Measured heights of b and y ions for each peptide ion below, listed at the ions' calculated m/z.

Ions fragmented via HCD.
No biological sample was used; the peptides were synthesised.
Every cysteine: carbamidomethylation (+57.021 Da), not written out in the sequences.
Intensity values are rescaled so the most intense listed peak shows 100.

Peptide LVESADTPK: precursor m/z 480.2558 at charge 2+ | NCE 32
147.113[4%] <y1>; 213.160[44%] <b2>; 244.166[55%] <y2>; 342.202[2%] <b3>; 345.213[18%] <y3>; 460.240[5%] <y4>
531.277[7%] <y5>; 618.309[31%] <y6>; 747.352[100%] <y7>; 846.420[16%] <y8>

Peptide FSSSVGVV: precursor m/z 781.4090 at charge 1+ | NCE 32
217.155[46%] <y2>; 235.108[100%] <b2>; 274.176[27%] <y3>; 322.140[19%] <b3>; 373.245[41%] <y4>; 409.172[30%] <b4>
508.240[16%] <b5>; 565.262[23%] <b6>; 664.330[18%] <b7>

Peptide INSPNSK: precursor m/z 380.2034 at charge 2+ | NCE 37
147.113[16%] <y1>; 223.124[2%] <y4++>; 228.134[14%] <b2>; 234.145[53%] <y2>; 315.166[2%] <b3>; 348.188[29%] <y3>
445.241[100%] <y4>; 532.273[41%] <y5>; 646.315[18%] <y6>

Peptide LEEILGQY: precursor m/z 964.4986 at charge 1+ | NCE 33
243.134[48%] <b2>; 310.140[8%] <y2>; 367.161[4%] <y3>; 372.177[100%] <b3>; 480.245[5%] <y4>; 485.261[39%] <b4>
593.329[1%] <y5>; 598.345[5%] <b5>; 655.366[3%] <b6>

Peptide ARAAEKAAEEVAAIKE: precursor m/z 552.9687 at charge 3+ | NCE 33
148.060[24%] <y1>; 228.146[6%] <b2>; 276.155[100%] <y2>; 299.183[2%] <b3>; 314.182[5%] <b6++>; 349.701[40%] <b7++>
370.220[11%] <b4>; 385.219[27%] <b8++>; 389.239[13%] <y3>; 449.741[16%] <b9++>; 460.277[11%] <y4>; 499.262[37%] <b5>
514.262[28%] <b10++>; 531.314[22%] <y5>; 563.796[27%] <b11++>; 599.315[40%] <b12++>; 627.357[21%] <b6>; 630.382[11%] <y6>
634.833[51%] <b13++>; 691.375[11%] <b14++>; 698.394[11%] <b7>; 759.425[10%] <y7>; 769.432[9%] <b8>; 888.467[7%] <y8>
898.474[4%] <b9>; 959.504[6%] <y9>; 1027.517[4%] <b10>; 1030.542[2%] <y10>; 1268.659[6%] <b13>

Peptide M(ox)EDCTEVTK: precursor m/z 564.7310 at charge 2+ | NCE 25
147.113[21%] <y1>; 248.160[50%] <y2>; 277.085[32%] <b2>; 347.229[21%] <y3>; 369.179[2%] <y6++>; 392.112[13%] <b3>
426.692[2%] <y7++>; 476.271[15%] <y4>; 552.143[4%] <b4>; 577.319[19%] <y5>; 653.191[2%] <b5>; 737.350[32%] <y6>
782.233[8%] <b6>; 852.377[100%] <y7>; 881.302[10%] <b7>; 981.419[24%] <y8>; 982.349[2%] <b8>

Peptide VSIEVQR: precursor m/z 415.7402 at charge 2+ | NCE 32
175.119[33%] <y1>; 187.108[19%] <b2>; 303.178[9%] <y2>; 322.690[2%] <y5++>; 402.246[40%] <y3>; 429.234[2%] <b4>
531.289[80%] <y4>; 644.373[62%] <y5>; 731.405[100%] <y6>

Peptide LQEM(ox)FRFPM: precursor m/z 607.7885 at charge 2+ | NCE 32
242.150[40%] <b2>; 247.111[57%] <y2>; 371.193[12%] <b3>; 394.180[10%] <y3>; 411.202[7%] <b6++>; 550.281[21%] <y4>
697.349[29%] <y5>; 821.397[6%] <b6>; 844.384[31%] <y6>; 968.466[15%] <b7>; 973.427[100%] <y7>; 1101.486[8%] <y8>

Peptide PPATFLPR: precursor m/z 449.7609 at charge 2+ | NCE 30
175.119[4%] <y1>; 195.113[6%] <b2>; 266.150[4%] <b3>; 272.172[8%] <y2>; 367.198[2%] <b4>; 385.256[7%] <y3>
401.235[76%] <y7++>; 532.324[17%] <y4>; 627.350[4%] <b6>; 633.372[49%] <y5>; 704.409[51%] <y6>; 801.462[100%] <y7>

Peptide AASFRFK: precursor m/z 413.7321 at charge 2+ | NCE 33
143.081[24%] <b2>; 147.113[8%] <y1>; 230.114[3%] <b3>; 294.181[6%] <y2>; 299.179[3%] <y4++>; 342.695[19%] <y5++>
378.214[14%] <y6++>; 450.282[9%] <y3>; 533.283[4%] <b5>; 597.351[25%] <y4>; 684.383[100%] <y5>; 755.420[28%] <y6>

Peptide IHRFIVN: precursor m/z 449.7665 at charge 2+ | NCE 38
133.061[69%] <y1>; 232.129[13%] <y2>; 251.150[22%] <b2>; 277.664[42%] <b4++>; 334.206[8%] <b5++>; 393.224[4%] <y6++>
407.251[49%] <b3>; 554.320[100%] <b4>; 648.383[24%] <y5>; 667.404[36%] <b5>; 785.442[23%] <y6>

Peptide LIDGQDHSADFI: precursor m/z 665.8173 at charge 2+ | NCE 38
132.102[89%] <y1>; 227.175[92%] <b2>; 279.170[76%] <y2>; 342.202[28%] <b3>; 394.197[7%] <y3>; 399.224[3%] <b4>
527.282[3%] <b5>; 552.266[3%] <y5>; 642.309[11%] <b6>; 689.325[47%] <y6>; 779.368[27%] <b7>; 804.352[14%] <y7>
866.400[24%] <b8>; 937.437[13%] <b9>; 989.432[35%] <y9>; 1052.464[100%] <b10>; 1104.459[66%] <y10>; 1199.533[14%] <b11>
1217.543[13%] <y11>